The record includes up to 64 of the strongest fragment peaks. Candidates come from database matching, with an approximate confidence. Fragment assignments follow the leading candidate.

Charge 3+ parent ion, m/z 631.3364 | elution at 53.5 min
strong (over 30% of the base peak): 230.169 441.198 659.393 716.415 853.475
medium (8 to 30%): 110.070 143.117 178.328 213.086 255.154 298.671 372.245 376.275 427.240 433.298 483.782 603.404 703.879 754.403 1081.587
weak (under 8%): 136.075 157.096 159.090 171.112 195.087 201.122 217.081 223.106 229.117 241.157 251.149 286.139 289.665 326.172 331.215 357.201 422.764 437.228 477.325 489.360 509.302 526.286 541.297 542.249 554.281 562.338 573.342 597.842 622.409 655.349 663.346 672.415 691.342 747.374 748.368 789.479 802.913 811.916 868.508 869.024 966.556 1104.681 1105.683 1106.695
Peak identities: 376.275 y1+; 433.298 y2+; 562.338 y3+; 659.393 y4+; 716.415 y5+; 853.475 y6+; 427.240 y6++; 966.556 y7+; 483.782 y7++; 1081.587 y8+; 541.297 y8++; 597.842 y9++; 655.349 y10++; 703.879 y11++; 754.403 y12++; 811.916 y13++; 157.096 b2+; 802.913 y13-H2O++; 143.117 int GI-CO; 171.112 int GI; 195.087 int HG; 201.122 int ID-CO; 213.086 int PD; 217.081 int DT; 229.117 int ID; 251.149 int IH; 286.139 int GID; 326.172 int PDI; 441.198 int PDID; 554.281 int PDIDI; 691.342 int PDIDIH; 110.070 Imm-H; 230.169 tag ion
First choice: VGIDTPDIDIHGPEGK(tmt)
Assignment confidence: 99%
Other possibilities: none
Mods: a TMT 6/10/11-plex tag on K16 | Formula: C80[13C]4H135N20[15N]O28 | Calculated monoisotopic mass: 1890.9890 Da | Mass error: -0.9 ppm | Intensity explained: 74% | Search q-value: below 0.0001 | Source protein: Neuroblast differentiation-associated protein AHNAK (AHNAK, Q09666) | Species: Homo sapiens | Measured neutral mass: 1890.987 Da | Order not shown by the fragments: V1-G2

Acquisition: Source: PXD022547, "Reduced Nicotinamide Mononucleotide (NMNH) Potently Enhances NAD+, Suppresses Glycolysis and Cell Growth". Source organism: Homo sapiens. Recorded for this sample: material: cultured cells. Enzyme used for proteolysis: trypsin. Acquisition: HCD on Orbitrap Fusion Lumos.